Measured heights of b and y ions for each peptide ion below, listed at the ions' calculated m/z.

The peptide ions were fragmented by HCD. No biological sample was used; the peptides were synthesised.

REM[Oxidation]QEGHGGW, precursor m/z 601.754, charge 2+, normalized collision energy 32
• 205.097	35 "y1"
• 262.119	12 "y2"
• 286.151	6 "b2"
• 319.140	9 "y3"
• 433.186	5 "b3"
• 442.688	100 "b7++"
• 456.199	25 "y4"
• 471.198	96 "b8++"
• 499.709	89 "b9++"
• 513.220	17 "y5"
• 561.245	43 "b4"
• 642.263	5 "y6"
• 690.288	33 "b5"
• 747.309	88 "b6"
• 884.368	33 "b7"
• 998.411	4 "b9"

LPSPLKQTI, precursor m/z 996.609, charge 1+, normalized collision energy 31
• 211.144	35 "b2"
• 298.176	38 "b3"
• 395.229	38 "b4"
• 489.303	51 "y4"
• 508.313	27 "b5"
• 636.408	85 "b6"
• 699.440	100 "y6"
• 764.466	57 "b7"
• 786.472	28 "y7"
• 865.514	45 "b8"
• 883.525	28 "y8"

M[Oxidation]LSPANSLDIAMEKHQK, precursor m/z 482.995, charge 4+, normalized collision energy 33
• 147.113	100 "y1"
• 261.127	67 "b2"
• 275.171	13 "y2"
• 348.159	42 "b3"
• 412.230	53 "y3"
• 436.226	67 "y7++"
• 445.212	33 "b4"
• 492.768	31 "y8++"
• 516.249	25 "b5"
• 540.325	12 "y4"
• 550.282	69 "y9++"
• 650.340	22 "y11++"
• 669.368	24 "y5"
• 717.324	10 "b7"
• 800.408	43 "y6"
• 871.445	74 "y7"
• 984.530	8 "y8"
• 1099.556	8 "y9"

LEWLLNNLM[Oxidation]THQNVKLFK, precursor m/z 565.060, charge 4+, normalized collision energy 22
• 147.113	1 "y1"
• 243.134	41 "b2"
• 429.213	11 "b3"
• 458.924	1 "y11+++"
• 496.938	1 "y12+++"
• 507.298	1 "y8++"
• 534.952	11 "y13+++"
• 542.297	7 "b4"
• 557.822	3 "y9++"
• 572.647	34 "y14+++"
• 610.342	22 "y15+++"
• 631.340	8 "y10++"
• 655.381	2 "b5"
• 672.368	100 "y16+++"
• 687.882	4 "y11++"
• 704.375	1 "b17+++"
• 715.382	7 "y17+++"
• 744.903	7 "y12++"
• 801.925	14 "y13++"
• 858.467	20 "y14++"
• 883.467	1 "b7"
• 915.009	3 "y15++"

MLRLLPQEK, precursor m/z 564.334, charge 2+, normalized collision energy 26
• 147.113	29 "y1"
• 245.132	2 "b2"
• 276.155	23 "y2"
• 362.731	6 "b6++"
• 401.233	7 "b3"
• 404.214	2 "y3"
• 426.760	8 "b7++"
• 491.281	10 "b8++"
• 501.267	65 "y4"
• 514.317	5 "b4"
• 614.351	5 "y5"
• 627.401	100 "b5"
• 724.454	5 "b6"
• 727.435	5 "y6"
• 852.512	45 "b7"
• 981.555	48 "b8"

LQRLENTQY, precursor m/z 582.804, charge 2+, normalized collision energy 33
• 182.081	48 "y1"
• 242.150	15 "b2"
• 310.140	10 "y2"
• 320.692	5 "b5++"
• 377.714	16 "b6++"
• 398.251	35 "b3"
• 428.238	35 "b7++"
• 492.267	3 "b8++"
• 511.335	18 "b4"
• 525.230	1 "y4"
• 640.378	87 "b5"
• 754.421	100 "b6"
• 855.468	51 "b7"
• 923.458	13 "y7"
• 983.527	31 "b8"
• 1051.517	4 "y8"

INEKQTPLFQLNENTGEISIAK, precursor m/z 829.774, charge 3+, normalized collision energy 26
• 147.113	9 "y1"
• 218.150	26 "y2"
• 228.134	18 "b2"
• 331.234	9 "y3"
• 357.177	11 "b3"
• 406.219	7 "b7++"
• 418.266	31 "y4"
• 462.761	12 "b8++"
• 485.272	3 "b4"
• 531.350	14 "y5"
• 536.295	20 "b9++"
• 588.299	6 "y11++"
• 600.325	51 "b10++"
• 613.330	13 "b5"
• 644.841	6 "y12++"
• 656.867	16 "b11++"
• 660.393	5 "y6"
• 708.870	4 "y13++"
• 713.888	4 "b12++"
• 714.378	54 "b6"
• 717.414	36 "y7"
• 778.409	13 "b13++"
• 782.404	6 "y14++"
• 811.431	5 "b7"
• 818.462	28 "y8"
• 835.431	4 "b14++"
• 885.955	3 "b15++"
• 887.473	20 "y16++"
• 924.515	42 "b8"
• 932.505	52 "y9"
• 937.997	3 "y17++"
• 978.987	4 "b17++"
• 1035.529	4 "b18++"
• 1061.547	38 "y10"
• 1066.073	5 "y19++"
• 1071.583	31 "b9"
• 1130.595	6 "y20++"
• 1175.590	100 "y11"
• 1199.642	27 "b10"
• 1288.674	39 "y12"
• 1312.726	8 "b11"
• 1416.733	12 "y13"
• 1563.801	3 "y14"

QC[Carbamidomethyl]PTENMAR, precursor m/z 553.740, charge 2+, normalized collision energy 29
• 175.119	8 "y1"
• 289.096	17 "b2"
• 409.695	39 "y7++"
• 489.710	3 "y8++"
• 491.239	11 "y4"
• 620.282	6 "y5"
• 721.330	8 "y6"
• 818.383	100 "y7"

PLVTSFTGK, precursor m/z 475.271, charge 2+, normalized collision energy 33
• 147.113	9 "y1"
• 204.134	21 "y2"
• 211.144	100 "b2"
• 270.145	4 "y5++"
• 305.182	35 "y3"
• 310.213	13 "b3"
• 411.260	3 "b4"
• 452.250	15 "y4"
• 498.292	2 "b5"
• 539.282	24 "y5"
• 640.330	60 "y6"
• 645.361	1 "b6"
• 739.398	97 "y7"
• 746.408	1 "b7"
• 852.483	40 "y8"

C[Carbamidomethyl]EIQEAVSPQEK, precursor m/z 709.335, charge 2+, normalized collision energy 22
• 147.113	8 "y1"
• 290.081	64 "b2"
• 403.165	42 "b3"
• 501.267	51 "y4"
• 531.223	19 "b4"
• 564.798	9 "y10++"
• 588.299	100 "y5"
• 660.266	22 "b5"
• 687.367	36 "y6"
• 731.303	16 "b6"
• 758.404	50 "y7"
• 830.371	39 "b7"
• 887.447	46 "y8"
• 917.403	23 "b8"
• 1015.505	49 "y9"
• 1128.589	33 "y10"

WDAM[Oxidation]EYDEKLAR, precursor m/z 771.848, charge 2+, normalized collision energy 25
• 175.119	12 "y1"
• 246.156	9 "y2"
• 302.114	15 "b2"
• 359.240	10 "y3"
• 373.151	12 "b3"
• 487.335	8 "y4"
• 520.186	11 "b4"
• 585.777	13 "y9++"
• 616.378	18 "y5"
• 621.295	100 "y10++"
• 649.229	8 "b5"
• 678.809	31 "y11++"
• 812.292	2 "b6"
• 894.468	31 "y7"
• 927.319	7 "b7"
• 1023.511	30 "y8"
• 1056.361	2 "b8"
• 1170.546	12 "y9"
• 1241.583	14 "y10"
• 1297.541	2 "b10"
• 1368.578	2 "b11"

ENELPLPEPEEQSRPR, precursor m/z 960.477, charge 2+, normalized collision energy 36
• 175.119	12 "y1"
• 244.093	88 "b2"
• 272.172	36 "y2"
• 373.135	100 "b3"
• 499.754	58 "y8++"
• 612.802	70 "y10++"
• 643.363	17 "y5"
• 717.870	55 "y12++"
• 774.412	16 "y13++"
• 998.501	46 "y8"
• 1224.597	35 "y10"
• 1434.734	14 "y12"

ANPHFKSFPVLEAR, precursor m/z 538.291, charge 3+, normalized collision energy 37
• 175.119	18 "y1"
• 186.087	22 "b2"
• 244.645	1 "y4++"
• 246.156	59 "y2"
• 283.140	1 "b3"
• 294.179	3 "y5++"
• 342.706	30 "y6++"
• 348.185	1 "b6++"
• 375.199	24 "y3"
• 416.240	1 "y7++"
• 420.199	10 "b4"
• 465.235	1 "b8++"
• 488.283	100 "y4"
• 513.761	1 "b9++"
• 523.803	1 "y9++"
• 567.267	9 "b5"
• 587.351	57 "y5"
• 665.867	9 "y11++"
• 684.404	88 "y6"
• 695.362	3 "b6"
• 714.393	3 "y12++"
• 782.394	3 "b7"
• 831.472	9 "y7"
• 918.504	21 "y8"
• 929.463	2 "b8"
• 1046.599	13 "y9"
• 1193.668	13 "y10"

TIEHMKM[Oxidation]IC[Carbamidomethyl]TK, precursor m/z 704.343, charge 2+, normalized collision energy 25
• 147.113	32 "y1"
• 215.139	22 "b2"
• 248.160	30 "y2"
• 408.191	32 "y3"
• 481.241	29 "b4"
• 532.756	78 "y8++"
• 597.277	100 "y9++"
• 612.281	34 "b5"
• 631.291	11 "b10++"
• 653.819	15 "y10++"
• 668.311	19 "y5"
• 740.376	15 "b6"
• 796.406	28 "y6"
• 927.446	35 "y7"
• 1000.495	18 "b8"
• 1064.505	32 "y8"
• 1160.526	22 "b9"
• 1193.548	19 "y9"